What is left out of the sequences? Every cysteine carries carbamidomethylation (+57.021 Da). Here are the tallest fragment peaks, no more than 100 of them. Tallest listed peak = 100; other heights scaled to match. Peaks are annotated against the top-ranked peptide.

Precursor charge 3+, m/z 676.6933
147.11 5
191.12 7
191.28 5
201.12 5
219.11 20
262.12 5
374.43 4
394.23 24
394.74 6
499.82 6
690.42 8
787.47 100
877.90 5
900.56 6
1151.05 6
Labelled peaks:
m/z 147.11: y(1)
m/z 690.42: y(6)
m/z 787.47: y(7)
m/z 394.23: y(7) 2+
m/z 900.56: y(8)
m/z 219.11: b(2)
m/z 191.12: a(2)
m/z 201.12: internal IS
m/z 262.12: internal FN
Leading candidate: FAVMAFEAFNLPPFISVK (fairly high, 90%)
Elemental formula: C100H146N20O23S; Calculated monoisotopic mass: 2027.0590 Da; Precursor mass error: -0.5 ppm; Matched intensity: 85%; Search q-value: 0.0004; From protein: Phosphoglucomutase-2 (NEMVEDRAFT_v1g163252, A7RVP4); Taxon: Nematostella vectensis; Residues the ladder does not order: F1-A2, V3-N10, P13-V17

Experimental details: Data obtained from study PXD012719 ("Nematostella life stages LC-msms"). Taxon: Nematostella vectensis. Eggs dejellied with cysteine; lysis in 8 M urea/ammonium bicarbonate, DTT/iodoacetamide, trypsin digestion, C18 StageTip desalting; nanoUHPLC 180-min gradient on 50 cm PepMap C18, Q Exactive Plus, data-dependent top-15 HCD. Cleaved with trypsin. Where isotope peaks gave a fragment's charge, it was converted to its singly charged m/z.